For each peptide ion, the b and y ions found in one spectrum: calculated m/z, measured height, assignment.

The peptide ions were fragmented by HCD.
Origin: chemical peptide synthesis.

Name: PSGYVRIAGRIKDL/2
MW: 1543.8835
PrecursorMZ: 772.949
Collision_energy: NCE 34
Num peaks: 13
132.102 24 y1
185.092 47 b2
242.114 51 b3
375.224 52 y3
405.177 90 b4
529.299 145 b10++
649.888 337 b12++
660.346 35 b6
680.907 39 y12++
701.430 43 y6
707.402 999 b13++
772.468 652 y7
885.552 75 y8

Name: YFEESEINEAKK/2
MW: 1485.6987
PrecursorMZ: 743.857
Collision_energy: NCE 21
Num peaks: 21
147.113 181 y1
275.208 112 y2
311.139 665 b2
346.245 139 y3
440.182 415 b3
475.287 32 y4
569.224 308 b4
588.791 995 y10++
656.256 108 b5
662.325 520 y11++
702.414 285 y6
785.299 136 b6
831.457 287 y7
898.383 111 b7
918.489 720 y8
1047.532 517 y9
1141.468 100 b9
1176.574 999 y10
1212.505 121 b10
1323.643 35 y11
1340.600 48 b11

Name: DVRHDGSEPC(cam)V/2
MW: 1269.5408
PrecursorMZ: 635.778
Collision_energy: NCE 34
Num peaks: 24
118.086 21 y1
215.103 8 b2
278.117 377 y2
312.148 15 b5++
340.659 45 b6++
371.204 96 b3
375.170 999 y3
384.175 97 b7++
448.696 245 b8++
497.223 384 b9++
504.212 9 y4
508.263 80 b4
528.730 7 y9++
577.238 109 b10++
578.264 14 y10++
623.290 166 b5
648.266 3 y6
680.311 54 b6
767.343 78 b7
896.386 617 b8
900.352 8 y8
993.438 8 b9
1056.453 9 y9
1153.469 7 b10

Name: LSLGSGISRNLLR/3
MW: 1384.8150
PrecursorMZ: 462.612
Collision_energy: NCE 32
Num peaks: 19
175.119 113 y1
201.123 111 b2
288.203 9 y2
336.219 5 y5++
371.229 2 b4
379.735 10 y6++
401.287 7 y3
436.277 9 y7++
464.788 34 y8++
493.275 1 b10++
508.304 89 y9++
515.330 17 y4
536.815 646 y10++
593.357 803 y11++
628.366 69 b7
636.873 999 y12++
985.543 8 b10
1072.622 3 y10
1098.627 21 b11

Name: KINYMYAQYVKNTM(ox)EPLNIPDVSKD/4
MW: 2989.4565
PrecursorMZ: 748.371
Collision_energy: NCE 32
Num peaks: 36
134.045 19 y1
242.186 24 b2
262.140 135 y2
330.664 319 y6++
349.172 225 y3
356.229 30 b3
387.206 29 y7++
407.202 30 b6++
442.720 51 b7++
448.240 160 y4
506.750 19 b8++
519.293 56 b4
549.295 83 y10++
563.267 96 y5
588.281 26 b9++
637.816 8 b10++
650.333 173 b5
660.320 999 y6
660.331 999 y17+++
758.884 18 b12++
773.404 101 y7
777.722 33 b19+++
809.408 60 b13++
813.396 169 b6
881.438 13 b22+++
882.926 46 b14++
884.433 125 b7
887.447 165 y8
947.447 205 b15++
1000.531 22 y9
1012.492 108 b8
1052.516 20 b17++
1097.584 50 y10
1109.537 38 b18++
1175.555 44 b9
1274.624 65 b10

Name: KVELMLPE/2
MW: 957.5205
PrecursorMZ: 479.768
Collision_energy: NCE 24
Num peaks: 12
148.060 15 y1
228.171 3 b2
245.113 999 y2
357.213 13 b3
357.715 8 b6++
358.197 67 y3
406.241 10 b7++
470.297 21 b4
489.238 3 y4
601.338 95 b5
714.422 560 b6
811.475 2 b7

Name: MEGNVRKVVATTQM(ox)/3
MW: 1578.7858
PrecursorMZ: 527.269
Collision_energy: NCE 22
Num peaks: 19
166.053 939 y1
261.090 126 b2
294.112 77 y2
318.112 9 b3
395.159 28 y3
408.213 13 b7++
432.155 9 b4
457.747 22 b8++
496.207 12 y4
531.223 16 b5
542.800 41 b10++
567.244 12 y5
593.324 84 b11++
643.848 218 b12++
660.359 245 y12++
687.324 14 b6
707.877 999 b13++
724.880 202 y13++
815.419 14 b7

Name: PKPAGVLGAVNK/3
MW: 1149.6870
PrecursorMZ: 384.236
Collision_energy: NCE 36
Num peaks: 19
147.113 199 y1
216.134 21 y4++
226.155 375 b2
261.156 999 y2
275.671 11 b6++
301.187 4 y6++
323.208 9 b3
360.224 300 y3
394.245 18 b4
431.261 139 y4
451.266 88 b5
463.277 17 y10++
488.283 794 y5
550.335 172 b6
601.367 142 y6
720.440 4 b8
757.457 9 y8
791.477 8 b9
828.494 4 y9